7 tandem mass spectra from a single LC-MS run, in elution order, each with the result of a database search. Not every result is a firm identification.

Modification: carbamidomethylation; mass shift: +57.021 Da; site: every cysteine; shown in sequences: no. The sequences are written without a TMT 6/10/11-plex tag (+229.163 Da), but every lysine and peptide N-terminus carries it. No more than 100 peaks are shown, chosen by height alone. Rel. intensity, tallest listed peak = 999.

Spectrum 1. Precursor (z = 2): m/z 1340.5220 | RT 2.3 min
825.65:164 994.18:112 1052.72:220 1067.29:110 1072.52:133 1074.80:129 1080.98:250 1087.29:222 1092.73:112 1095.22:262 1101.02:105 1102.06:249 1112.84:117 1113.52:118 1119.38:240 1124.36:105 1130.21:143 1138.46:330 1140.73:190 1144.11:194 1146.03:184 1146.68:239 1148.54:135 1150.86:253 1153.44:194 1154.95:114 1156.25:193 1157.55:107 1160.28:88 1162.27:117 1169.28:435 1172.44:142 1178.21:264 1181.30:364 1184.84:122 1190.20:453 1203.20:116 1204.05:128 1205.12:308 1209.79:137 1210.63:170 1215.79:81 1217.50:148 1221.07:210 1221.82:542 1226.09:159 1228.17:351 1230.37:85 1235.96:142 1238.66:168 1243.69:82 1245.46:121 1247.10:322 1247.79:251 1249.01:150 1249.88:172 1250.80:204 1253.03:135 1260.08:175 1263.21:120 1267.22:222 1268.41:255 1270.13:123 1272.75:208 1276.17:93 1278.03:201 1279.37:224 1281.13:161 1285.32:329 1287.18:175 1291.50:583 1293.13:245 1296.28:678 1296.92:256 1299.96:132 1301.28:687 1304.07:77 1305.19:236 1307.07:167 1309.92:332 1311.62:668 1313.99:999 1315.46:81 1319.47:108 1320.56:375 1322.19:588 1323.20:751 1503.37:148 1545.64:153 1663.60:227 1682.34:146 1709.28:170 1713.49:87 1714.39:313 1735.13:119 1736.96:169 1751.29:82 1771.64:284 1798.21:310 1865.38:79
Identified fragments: nothing assigned
Top hit: no reliable match

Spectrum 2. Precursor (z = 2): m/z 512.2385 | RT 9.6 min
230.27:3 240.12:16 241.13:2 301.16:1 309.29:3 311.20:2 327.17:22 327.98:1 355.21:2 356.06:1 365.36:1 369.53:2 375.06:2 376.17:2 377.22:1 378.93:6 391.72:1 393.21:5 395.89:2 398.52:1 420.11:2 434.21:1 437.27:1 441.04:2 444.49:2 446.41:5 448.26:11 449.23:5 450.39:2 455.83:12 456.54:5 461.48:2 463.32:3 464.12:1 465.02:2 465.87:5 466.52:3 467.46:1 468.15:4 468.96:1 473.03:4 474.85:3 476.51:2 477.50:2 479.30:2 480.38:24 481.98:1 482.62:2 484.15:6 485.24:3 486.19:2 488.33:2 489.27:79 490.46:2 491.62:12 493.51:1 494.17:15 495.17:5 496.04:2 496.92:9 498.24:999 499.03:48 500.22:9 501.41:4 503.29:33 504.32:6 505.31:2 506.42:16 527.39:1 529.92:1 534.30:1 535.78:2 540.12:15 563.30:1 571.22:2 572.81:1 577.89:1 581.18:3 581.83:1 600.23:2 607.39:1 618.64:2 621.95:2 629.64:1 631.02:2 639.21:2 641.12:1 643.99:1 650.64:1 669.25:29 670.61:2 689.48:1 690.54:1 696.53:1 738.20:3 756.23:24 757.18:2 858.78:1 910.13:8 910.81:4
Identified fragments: nothing assigned
Top hit: no peptide assigned

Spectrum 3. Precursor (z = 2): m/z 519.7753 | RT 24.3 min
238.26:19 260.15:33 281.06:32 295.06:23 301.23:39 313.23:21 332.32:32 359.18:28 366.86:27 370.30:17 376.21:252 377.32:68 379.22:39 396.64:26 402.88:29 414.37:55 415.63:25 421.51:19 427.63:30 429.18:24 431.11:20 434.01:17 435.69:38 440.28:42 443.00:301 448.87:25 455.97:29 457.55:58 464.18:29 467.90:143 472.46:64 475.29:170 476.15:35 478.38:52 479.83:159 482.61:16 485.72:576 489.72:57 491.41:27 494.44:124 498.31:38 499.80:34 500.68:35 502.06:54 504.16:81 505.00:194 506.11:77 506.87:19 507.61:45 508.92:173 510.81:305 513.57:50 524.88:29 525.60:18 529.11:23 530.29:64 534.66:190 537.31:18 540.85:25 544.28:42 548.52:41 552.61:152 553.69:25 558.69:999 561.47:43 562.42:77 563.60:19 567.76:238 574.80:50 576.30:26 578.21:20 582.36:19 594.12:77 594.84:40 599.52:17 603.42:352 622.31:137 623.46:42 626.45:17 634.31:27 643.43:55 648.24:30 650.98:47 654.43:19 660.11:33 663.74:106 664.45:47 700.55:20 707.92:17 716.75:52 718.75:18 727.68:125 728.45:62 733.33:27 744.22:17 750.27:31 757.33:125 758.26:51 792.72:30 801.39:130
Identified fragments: nothing assigned
Top hit: no confident match

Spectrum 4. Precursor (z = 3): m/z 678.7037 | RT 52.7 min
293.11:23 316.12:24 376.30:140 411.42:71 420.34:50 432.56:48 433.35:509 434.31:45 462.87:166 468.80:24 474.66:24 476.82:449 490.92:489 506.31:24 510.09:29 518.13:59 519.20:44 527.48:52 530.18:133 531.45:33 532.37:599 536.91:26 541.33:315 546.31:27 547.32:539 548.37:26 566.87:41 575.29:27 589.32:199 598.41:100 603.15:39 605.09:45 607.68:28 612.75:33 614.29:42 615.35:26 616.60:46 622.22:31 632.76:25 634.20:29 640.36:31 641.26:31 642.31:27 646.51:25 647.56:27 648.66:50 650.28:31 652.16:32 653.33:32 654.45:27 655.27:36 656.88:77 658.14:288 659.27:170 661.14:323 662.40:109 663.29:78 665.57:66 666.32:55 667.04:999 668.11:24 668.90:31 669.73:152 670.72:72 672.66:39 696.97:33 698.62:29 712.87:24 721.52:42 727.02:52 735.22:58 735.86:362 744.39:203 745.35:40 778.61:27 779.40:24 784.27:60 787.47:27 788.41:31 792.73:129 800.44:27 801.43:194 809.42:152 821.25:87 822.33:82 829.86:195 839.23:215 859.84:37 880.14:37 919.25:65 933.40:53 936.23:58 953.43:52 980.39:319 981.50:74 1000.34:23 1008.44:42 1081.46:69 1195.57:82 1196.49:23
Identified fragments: nothing assigned
Top hit: unassigned

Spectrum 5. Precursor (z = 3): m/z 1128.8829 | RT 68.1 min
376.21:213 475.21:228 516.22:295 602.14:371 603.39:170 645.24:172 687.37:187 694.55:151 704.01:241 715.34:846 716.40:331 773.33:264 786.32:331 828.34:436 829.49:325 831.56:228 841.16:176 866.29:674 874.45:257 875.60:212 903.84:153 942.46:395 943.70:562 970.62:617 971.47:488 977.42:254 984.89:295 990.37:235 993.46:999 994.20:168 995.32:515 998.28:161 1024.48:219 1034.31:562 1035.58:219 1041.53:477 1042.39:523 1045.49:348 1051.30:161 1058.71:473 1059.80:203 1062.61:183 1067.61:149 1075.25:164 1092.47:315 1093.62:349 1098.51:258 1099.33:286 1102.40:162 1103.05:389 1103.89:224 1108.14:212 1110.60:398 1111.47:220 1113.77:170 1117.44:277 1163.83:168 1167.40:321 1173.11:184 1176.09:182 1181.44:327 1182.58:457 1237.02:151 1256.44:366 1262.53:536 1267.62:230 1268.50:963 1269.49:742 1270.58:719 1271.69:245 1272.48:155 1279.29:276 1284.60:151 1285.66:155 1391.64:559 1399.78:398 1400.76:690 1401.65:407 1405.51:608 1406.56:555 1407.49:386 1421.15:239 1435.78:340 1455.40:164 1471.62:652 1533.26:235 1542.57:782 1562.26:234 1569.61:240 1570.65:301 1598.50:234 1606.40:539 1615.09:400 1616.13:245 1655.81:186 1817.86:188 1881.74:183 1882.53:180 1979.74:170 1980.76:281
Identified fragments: nothing assigned
Top hit: not identified

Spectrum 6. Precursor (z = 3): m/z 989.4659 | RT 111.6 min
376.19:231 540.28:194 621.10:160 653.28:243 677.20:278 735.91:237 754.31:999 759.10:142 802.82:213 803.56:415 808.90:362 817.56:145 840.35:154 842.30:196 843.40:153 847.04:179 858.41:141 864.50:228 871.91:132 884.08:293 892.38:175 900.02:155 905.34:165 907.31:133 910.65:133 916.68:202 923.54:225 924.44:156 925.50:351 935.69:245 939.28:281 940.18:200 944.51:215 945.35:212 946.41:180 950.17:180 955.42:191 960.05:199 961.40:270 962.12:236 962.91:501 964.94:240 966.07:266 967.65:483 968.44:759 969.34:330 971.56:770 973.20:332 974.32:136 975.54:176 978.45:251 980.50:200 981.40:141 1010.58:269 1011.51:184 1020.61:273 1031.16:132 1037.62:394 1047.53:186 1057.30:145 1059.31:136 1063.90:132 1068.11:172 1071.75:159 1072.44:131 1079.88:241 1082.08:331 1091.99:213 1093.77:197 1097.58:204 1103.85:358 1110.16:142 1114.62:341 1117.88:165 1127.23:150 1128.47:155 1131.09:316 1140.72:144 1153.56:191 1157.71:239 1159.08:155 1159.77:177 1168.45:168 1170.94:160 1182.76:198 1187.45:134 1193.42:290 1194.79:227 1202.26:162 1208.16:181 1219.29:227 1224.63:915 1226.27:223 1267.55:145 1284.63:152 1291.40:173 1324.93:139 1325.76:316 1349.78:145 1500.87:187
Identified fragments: nothing assigned
Top hit: unidentified

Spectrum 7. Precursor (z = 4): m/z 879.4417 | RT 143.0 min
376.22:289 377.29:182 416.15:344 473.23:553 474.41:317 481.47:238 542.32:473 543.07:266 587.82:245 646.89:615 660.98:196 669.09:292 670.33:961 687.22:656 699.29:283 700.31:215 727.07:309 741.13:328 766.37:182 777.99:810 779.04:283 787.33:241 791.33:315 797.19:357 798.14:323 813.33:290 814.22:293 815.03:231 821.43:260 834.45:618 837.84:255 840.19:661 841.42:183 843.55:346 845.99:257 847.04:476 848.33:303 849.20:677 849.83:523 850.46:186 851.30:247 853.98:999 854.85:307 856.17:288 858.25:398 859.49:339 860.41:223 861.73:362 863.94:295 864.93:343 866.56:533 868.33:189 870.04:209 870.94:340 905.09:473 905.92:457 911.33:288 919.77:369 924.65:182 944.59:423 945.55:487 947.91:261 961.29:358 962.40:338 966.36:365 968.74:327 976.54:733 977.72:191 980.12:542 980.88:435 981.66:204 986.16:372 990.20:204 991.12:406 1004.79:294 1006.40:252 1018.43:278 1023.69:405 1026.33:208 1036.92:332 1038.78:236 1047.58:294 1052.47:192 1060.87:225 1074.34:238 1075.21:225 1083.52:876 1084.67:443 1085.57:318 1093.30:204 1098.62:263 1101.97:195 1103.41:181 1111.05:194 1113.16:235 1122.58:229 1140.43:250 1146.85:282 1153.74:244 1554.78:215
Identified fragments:
  376.22 y1 +K
  473.23 y2 +P
  849.20 y5 +DM(ox)N
  905.09 y13++
  961.29 y14++ +I
  990.20 y15++ +G
  1047.58 y16++ +D
  416.15 b2 +SV
  699.29 b4 +PW
  813.33 b5 +N
  853.98 b13++
  1018.43 b16++ +LDT
  1098.62 b17++ +C
Top hit: SVPWNFGQFEDGILDTCLMLLDM(ox)NPK
Match confidence: 98%

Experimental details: Source species: Mus musculus. Liver proteomes from male and female mice of 58 Collaborative Cross inbred strains were profiled to study genetic and sex regulation of protein abundance and map protein QTLs. Samples were multiplexed in twelve TMT11plex sets with a pooled reference channel, each fractionated before LC-MS/MS. The sample: material: liver; strain: Collaborative Cross inbred strains (mixed); mixed: 10 Collaborative Cross mice of both sexes plus pooled reference channel. Enzyme: trypsin. The spectra come from Orbitrap Fusion Lumos, and fragmentation was by CID. MS2 resolution: low (0.5 m/z tolerance).